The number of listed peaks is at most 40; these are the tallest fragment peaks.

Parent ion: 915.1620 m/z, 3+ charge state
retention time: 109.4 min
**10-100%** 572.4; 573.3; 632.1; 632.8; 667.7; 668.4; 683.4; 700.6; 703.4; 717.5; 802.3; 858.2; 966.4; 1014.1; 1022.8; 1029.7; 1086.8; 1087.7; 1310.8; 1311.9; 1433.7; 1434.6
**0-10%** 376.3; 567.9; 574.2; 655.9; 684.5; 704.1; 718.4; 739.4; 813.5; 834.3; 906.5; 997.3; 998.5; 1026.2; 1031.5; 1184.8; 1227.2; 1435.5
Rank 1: [+229.1629]-DNDFIYHEAVPALDTLQPVK[+229.1629]
Est. probability: 0.99
Other contenders: none found
PTMs: a TMT 6/10/11-plex tag on the N-terminus and a TMT 6/10/11-plex tag on K20
Elemental formula: C120[13C]8H197N27[15N]2O37
Precursor mass error: +0.3 ppm
Cleavages seen: 10 of 19
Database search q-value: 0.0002
Precursor neutral mass: 2742.464 Da
Stretches of unproven order: D1-I5, E8-A9, P11-L13, D14-T15, P18-V19
What each peak is:
376.3 → y1+
572.4 → y3+
700.6 → y4+
813.5 → y5+
1029.7 → y7+
1310.8 → y10+
655.9 → y10++
834.3 → b5+
997.3 → b6+
567.9 → b7++
667.7 → b9++
1433.7 → b10+
717.5 → b10++
858.2 → b13++
966.4 → b15++
1022.8 → b16++
1086.8 → b17++
1184.8 → b19++
683.4 → y4-NH3+
703.4 → b4-H2O+
906.5 → b14-H2O++
573.3 → y3+ 13C
684.5 → y4-NH3+ 13C
998.5 → b6+ 13C
1434.6 → b10+ 13C

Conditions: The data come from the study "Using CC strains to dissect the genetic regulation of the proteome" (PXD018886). Species sampled: Mus musculus. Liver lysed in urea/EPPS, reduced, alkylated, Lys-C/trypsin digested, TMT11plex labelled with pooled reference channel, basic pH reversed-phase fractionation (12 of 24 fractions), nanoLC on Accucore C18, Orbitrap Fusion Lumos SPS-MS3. The sample: material: liver; strain: Collaborative Cross inbred strains (mixed); mixed: 10 Collaborative Cross mice of both sexes plus pooled reference channel. Digested with trypsin. Note that the data were acquired on Orbitrap Fusion Lumos with CID fragmentation. Expect fragment mass errors of up to 0.5 m/z.